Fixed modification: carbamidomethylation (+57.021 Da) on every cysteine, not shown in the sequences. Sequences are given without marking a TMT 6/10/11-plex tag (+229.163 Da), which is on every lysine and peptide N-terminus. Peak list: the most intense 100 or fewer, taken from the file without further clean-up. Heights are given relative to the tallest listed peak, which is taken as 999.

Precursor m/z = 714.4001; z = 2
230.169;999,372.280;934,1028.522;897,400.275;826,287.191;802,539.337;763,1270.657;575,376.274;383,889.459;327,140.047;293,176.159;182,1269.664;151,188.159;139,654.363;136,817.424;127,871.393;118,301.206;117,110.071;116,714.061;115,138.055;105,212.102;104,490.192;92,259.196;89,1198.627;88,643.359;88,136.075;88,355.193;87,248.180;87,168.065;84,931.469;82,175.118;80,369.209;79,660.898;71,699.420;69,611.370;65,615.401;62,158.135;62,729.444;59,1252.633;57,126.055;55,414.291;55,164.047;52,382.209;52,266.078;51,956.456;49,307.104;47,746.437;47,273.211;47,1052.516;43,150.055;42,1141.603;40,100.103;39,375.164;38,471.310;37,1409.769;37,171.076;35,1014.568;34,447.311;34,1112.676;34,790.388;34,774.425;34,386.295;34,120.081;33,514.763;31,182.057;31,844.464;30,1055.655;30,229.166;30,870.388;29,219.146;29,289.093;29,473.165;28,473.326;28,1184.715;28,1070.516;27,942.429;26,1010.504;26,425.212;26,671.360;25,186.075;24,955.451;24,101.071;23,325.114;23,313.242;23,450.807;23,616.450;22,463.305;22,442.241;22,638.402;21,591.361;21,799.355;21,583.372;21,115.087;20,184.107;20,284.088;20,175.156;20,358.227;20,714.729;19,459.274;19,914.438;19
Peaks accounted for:
* 136.08 = Imm-Y
* 184.11 = int. PN-CO
* 212.10 = int. PN
* 230.17 = cleaved tag
* 259.20 = a1
* 287.19 = b1
* 372.28 = a2
* 375.16 = int. PNY
* 376.27 = y1
* 400.28 = b2
* 490.19 = int. PNYD
* 514.76 = y6++
* 539.34 = y2
* 583.37 = a4
* 611.37 = b4
* 654.36 = y3
* 746.44 = a5
* 774.43 = b5
* 817.42 = y4
* 889.46 = b6
* 914.44 = y5-NH3
* 931.47 = y5
* 1010.50 = y6-H2O
* 1028.52 = y6
* 1052.52 = b7
* 1141.60 = y7
Top candidate: GIPNYDYK (99%)
Elemental formula: C61[13C]8H104N12[15N]2O18 | Theoretical neutral mass: 1426.7862 Da | Explained intensity: 61% | Bond coverage: 7 of 7 | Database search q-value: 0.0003 | From protein: Ubiquitin fusion degradation protein 1 homolog (NEMVEDRAFT_v1g189007, A7SET4) | Taxon: Nematostella vectensis | Residues the ladder does not order: none

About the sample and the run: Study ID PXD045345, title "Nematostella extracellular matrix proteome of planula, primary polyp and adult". Sample: Nematostella vectensis. Sample details: material: decellularized mesoglea (extracellular matrix). Proteolysis was carried out with trypsin. Acquisition was done on Q Exactive.